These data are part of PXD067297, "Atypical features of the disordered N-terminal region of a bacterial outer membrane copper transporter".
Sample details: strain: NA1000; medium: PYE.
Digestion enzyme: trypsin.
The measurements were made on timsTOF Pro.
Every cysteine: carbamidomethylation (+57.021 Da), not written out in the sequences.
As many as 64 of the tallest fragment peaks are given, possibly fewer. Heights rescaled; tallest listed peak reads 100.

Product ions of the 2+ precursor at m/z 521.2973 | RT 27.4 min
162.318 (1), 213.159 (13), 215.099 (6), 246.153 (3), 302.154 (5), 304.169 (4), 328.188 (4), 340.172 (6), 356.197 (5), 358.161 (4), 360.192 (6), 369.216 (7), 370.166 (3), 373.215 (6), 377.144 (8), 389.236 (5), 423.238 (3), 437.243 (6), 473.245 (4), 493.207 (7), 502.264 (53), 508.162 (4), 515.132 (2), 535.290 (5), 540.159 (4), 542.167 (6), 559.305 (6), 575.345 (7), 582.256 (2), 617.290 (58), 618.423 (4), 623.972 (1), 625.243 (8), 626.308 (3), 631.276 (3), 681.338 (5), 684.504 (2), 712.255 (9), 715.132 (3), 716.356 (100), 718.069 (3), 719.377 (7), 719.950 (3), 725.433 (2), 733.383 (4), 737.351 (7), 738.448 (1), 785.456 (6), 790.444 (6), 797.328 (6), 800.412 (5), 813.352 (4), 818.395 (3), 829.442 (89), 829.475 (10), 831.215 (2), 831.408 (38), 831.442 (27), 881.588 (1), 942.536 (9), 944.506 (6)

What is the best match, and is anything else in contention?
VLIVDEPTR 99%

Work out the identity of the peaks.
m/z 213.159: b2
m/z 328.188: internal IVD
m/z 356.197: y3-NH3
m/z 373.215: y3
m/z 502.264: y4
m/z 617.290: y5
m/z 716.356: y6
m/z 829.442: y7
m/z 942.536: y8

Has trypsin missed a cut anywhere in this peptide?
No.

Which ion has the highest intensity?
The signal at m/z 716.356 is annotated y6: the last 6 residues (VDEPTR), charge 1+.